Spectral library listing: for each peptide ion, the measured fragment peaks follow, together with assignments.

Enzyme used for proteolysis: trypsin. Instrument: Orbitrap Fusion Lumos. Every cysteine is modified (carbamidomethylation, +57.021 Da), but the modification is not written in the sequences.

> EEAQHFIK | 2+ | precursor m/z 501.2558
101.071(0.066) <immonium Q>
102.055(0.111) <a1>
110.071(0.227) <immonium H>
120.080(0.063) <immonium F>
129.092(0.061)
129.102(1.000) <y1-18>
130.086(0.534) <y1-17>
136.075(0.160)
147.113(0.865) <y1>
175.119(0.057)
183.149(0.080)
187.107(0.154)
195.076(0.131)
211.143(0.055)
213.086(0.112)
215.104(0.071)
231.097(0.283) <a2>
233.165(0.049)
241.082(0.164) <b2-18>
242.187(0.082) <y2-18>
243.134(0.082)
245.077(0.055)
255.153(0.074)
259.092(0.086) <b2>
260.197(0.328) <y2>
285.135(0.152) <internal HF>
300.156(0.052)
312.119(0.084) <b3-18>
328.182(0.063) <y5-17^2>
337.160(0.081) <internal AQH>
357.248(0.713)
372.215(0.126) <y6^2>
380.204(0.052)
396.165(0.051)
398.218(0.108) <internal HFI>
407.265(0.196) <y3>
413.195(0.052) <internal QHF>
419.217(0.050)
484.230(0.145) <internal AQHF>
484.313(0.101)
492.249(0.360) <precursor-18^2>
492.759(0.159)
544.325(0.357) <y4>
549.245(0.149)
560.217(0.055)
577.232(0.265) <b5-18>
595.251(0.082) <b5>
597.309(0.053)
626.312(0.057)
627.312(0.061)
644.324(0.269)
655.352(0.092) <y5-17>
672.382(0.096) <y5>
696.311(0.124)
724.300(0.366) <b6-18>
742.320(0.084) <b6>
743.422(0.441) <y6>
771.421(0.246)
837.377(0.068) <b7-18>
838.368(0.052) <b7-17>
854.458(0.076) <y7-18>
855.424(0.056) <y7-17>
872.469(0.581) <y7>
1000.575(0.525)
Confidence in the match: 0.99

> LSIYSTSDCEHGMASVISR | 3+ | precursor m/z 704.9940
101.071(0.047)
110.071(0.038) <immonium H>
136.075(0.210) <immonium Y>
159.076(0.028) <internal AS>
173.128(0.209) <a2>
175.119(0.085) <y1>
183.112(0.037) <b2-18>
189.087(0.024) <internal ST>
201.123(0.209) <b2>
223.107(0.023) <internal YS-28>
229.099(0.025)
245.123(0.024) <y2-17>
249.159(0.116) <internal IY-28>
251.102(0.040) <internal YS>
262.150(0.089) <y2>
277.154(0.045) <internal IY>
287.136(0.021)
296.196(0.241) <b3-18>
314.207(0.033) <b3>
334.140(0.029)
346.176(0.028) <internal SIY-18>
364.185(0.025) <internal SIY>
375.234(0.091) <y3>
449.277(0.022)
474.303(0.042) <y4>
554.256(0.025)
561.336(0.096) <y5>
629.198(0.024)
632.371(0.185) <y6>
715.809(0.026) <y13-18^2>
763.414(0.124) <y7>
766.335(0.061) <y14-18^2>
781.383(0.069)
789.280(0.031)
817.272(0.054)
820.435(0.638) <y8>
894.465(0.061)
956.924(0.085) <y17^2>
957.490(0.566) <y9>
980.338(0.038)
1025.505(0.032)
1037.364(0.026)
1076.376(0.021)
1086.534(0.141) <y10>
1122.558(0.362)
1168.401(0.022)
1228.551(0.022) <y11-18>
1232.608(0.028)
1246.565(0.301) <y11>
1361.591(0.212) <y12>
1448.622(0.456) <y13>
1513.645(0.024)
1549.670(0.456) <y14>
1559.652(0.020)
1583.664(0.027)
1600.681(0.130)
1618.691(0.165) <y15-18>
1636.687(0.026)
1636.701(1.000) <y15>
1763.736(0.057)
1781.754(0.224) <y16-18>
1799.764(0.963) <y16>
1981.866(0.023) <y18-18>
1999.875(0.144) <y18>
Confidence in the match: 0.99

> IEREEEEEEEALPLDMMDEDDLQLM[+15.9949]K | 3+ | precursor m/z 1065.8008
102.055(0.232) <immonium E>
129.101(0.065) <y1-18>
147.112(0.073) <y1>
183.149(0.245) <internal LP-28>
211.144(0.136) <internal LP>
241.082(0.140) <internal EE-18>
243.137(0.061) <b2>
259.091(0.279) <internal EE>
294.147(0.217) <y2>
326.171(0.726) <internal PLD>
343.235(0.053) <y3-64>
370.127(0.095)
381.211(0.060)
407.232(0.171) <y3>
454.266(0.087)
457.209(0.193) <internal PLDM>
471.292(0.093) <y4-64>
512.258(0.060)
513.261(0.064)
535.294(0.070) <y4>
573.239(0.064)
584.375(0.103) <y5-64>
587.247(0.157) <b9^2>
587.758(0.092)
642.765(0.077) <b10-18^2>
648.379(0.093) <y5>
651.773(0.128) <b10^2>
657.326(0.107) <b5>
699.394(0.066)
703.275(0.064) <internal PLDMMD>
716.277(0.059)
754.406(0.075)
786.360(0.255) <b6>
814.428(0.061) <y7-64>
915.411(0.454) <b7>
931.367(0.089)
943.473(0.076) <y8-64>
947.329(0.061)
1044.441(0.756) <b8>
1058.490(0.187)
1060.415(0.059)
1062.371(0.191)
1122.498(0.247) <y9>
1173.493(0.454) <b9>
1175.474(0.059)
1189.554(0.092)
1253.539(0.115) <y10>
1254.562(0.057)
1274.547(0.144) <a10>
1302.540(0.294) <b10>
1303.526(0.346)
1320.578(0.065) <y11-64>
1345.571(0.374) <a11>
1373.566(1.000) <b11>
1406.682(0.059)
1435.606(0.091) <y12-64>
1458.648(0.532)
1486.651(0.441) <b12>
1488.676(0.075)
1499.561(0.055)
1645.665(0.073)
1646.746(0.107)
1709.727(0.068)
1709.744(0.132) <y14>
Confidence in the match: 0.99